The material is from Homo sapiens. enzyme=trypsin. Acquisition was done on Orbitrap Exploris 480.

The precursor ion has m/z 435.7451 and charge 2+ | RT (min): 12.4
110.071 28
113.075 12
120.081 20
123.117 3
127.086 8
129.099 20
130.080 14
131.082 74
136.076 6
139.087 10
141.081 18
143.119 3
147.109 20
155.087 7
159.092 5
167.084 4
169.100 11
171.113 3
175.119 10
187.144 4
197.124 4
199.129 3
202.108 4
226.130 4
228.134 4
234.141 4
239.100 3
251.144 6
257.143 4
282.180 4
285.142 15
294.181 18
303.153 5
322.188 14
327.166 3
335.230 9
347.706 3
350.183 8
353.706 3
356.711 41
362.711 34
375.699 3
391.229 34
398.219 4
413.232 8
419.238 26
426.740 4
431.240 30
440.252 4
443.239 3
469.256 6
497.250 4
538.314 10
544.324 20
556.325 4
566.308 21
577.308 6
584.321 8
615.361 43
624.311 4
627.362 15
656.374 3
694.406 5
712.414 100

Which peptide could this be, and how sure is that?
(cam)-TPALHFK [90%]

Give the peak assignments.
{"110.07": "imm. H", "120.08": "imm. F", "131.08": "a1", "228.13": "a2", "282.18": "int PAL", "294.18": "y2", "322.19": "int ALH", "327.17": "b3", "356.71": "y6^2", "398.22": "int LHF", "413.23": "y3-H2O", "419.24": "int PALH", "426.74": "parent-H2O^2", "431.24": "y3", "440.25": "b4", "469.26": "int ALHF", "544.32": "y4", "566.31": "int PALHF", "577.31": "b5", "615.36": "y5", "712.41": "y6"}

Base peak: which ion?
The identity of the m/z 712.414 peak is y6: the last 6 residues (PALHFK), charge 1+.